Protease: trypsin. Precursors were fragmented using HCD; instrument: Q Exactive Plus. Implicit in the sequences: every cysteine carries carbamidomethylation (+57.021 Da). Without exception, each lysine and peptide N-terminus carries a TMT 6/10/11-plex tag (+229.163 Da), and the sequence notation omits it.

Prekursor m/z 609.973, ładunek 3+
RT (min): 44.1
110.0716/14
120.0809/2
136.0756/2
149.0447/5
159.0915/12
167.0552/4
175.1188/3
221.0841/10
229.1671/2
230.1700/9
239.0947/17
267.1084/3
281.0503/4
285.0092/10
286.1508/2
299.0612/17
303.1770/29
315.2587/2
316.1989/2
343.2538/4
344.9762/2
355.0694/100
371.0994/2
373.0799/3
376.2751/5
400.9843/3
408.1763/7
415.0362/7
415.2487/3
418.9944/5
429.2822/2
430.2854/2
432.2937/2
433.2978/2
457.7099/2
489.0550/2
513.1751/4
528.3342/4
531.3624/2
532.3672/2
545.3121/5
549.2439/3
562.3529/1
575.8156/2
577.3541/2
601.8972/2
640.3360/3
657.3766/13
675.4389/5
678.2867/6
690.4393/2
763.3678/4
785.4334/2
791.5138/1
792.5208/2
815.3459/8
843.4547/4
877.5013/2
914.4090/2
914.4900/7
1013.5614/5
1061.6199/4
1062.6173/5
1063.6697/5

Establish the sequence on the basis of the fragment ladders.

Precursor m/z 609.973, charge 3+, neutral mass 1826.897 Da.

Starting from water plus a proton (19.018), the y series reads from the C-terminus:
y1 175.1188: +156.1010 = R
y2 303.1770: +128.0582 = Q
y4 549.2439: +246.0669 = a gap, perhaps D + M
y5 678.2867: +129.0428 = E
y6 815.3459: +137.0592 = H
y7 914.4090: +99.0631 = V
Last y ion to whole peptide (MH+): 913.50 = an unassigned stretch

Reading from the N-terminal end, the b series starts at a proton (1.007):
b2 415.2487: +414.2414 = a gap, perhaps A + N, or G + Q, after taking off the terminal +229.16
b3 528.3342: +113.0855 = L/I
b4 657.3766: +129.0424 = E
b5 843.4547: +186.0781 = W
b6 914.4900: +71.0353 = A
b7 1013.5614: +99.0714 = V

That gives {414.2414}LEWAVHE{246.0669}QR; these steps do not settle the rest. I and L are not distinguished.

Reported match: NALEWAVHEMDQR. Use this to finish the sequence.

414.2414: (tmt)-NA, 414.243 by calculation
246.0669: MD, 246.067 by calculation
Peptide mass: 1826.894 Da (calculated).

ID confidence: confident, 99%
Annotated peaks: immonium H at 110.0716; immonium W at 159.0915; y(1) at 175.1188; whole tag at 230.1700; y(2)-NH3 at 286.1508; y(2) at 303.1770; y(6)++ at 408.1763; b(2) at 415.2487; y(7)++ at 457.7099; int. HEMD at 513.1751; b(3) at 528.3342; y(4) at 549.2439; b(8)++ at 575.8156; b(9)++ at 640.3360; b(4) at 657.3766; y(5) at 678.2867; b(11)++ at 763.3678; y(6) at 815.3459; b(5) at 843.4547; y(7) at 914.4090; b(6) at 914.4900; b(7) at 1013.5614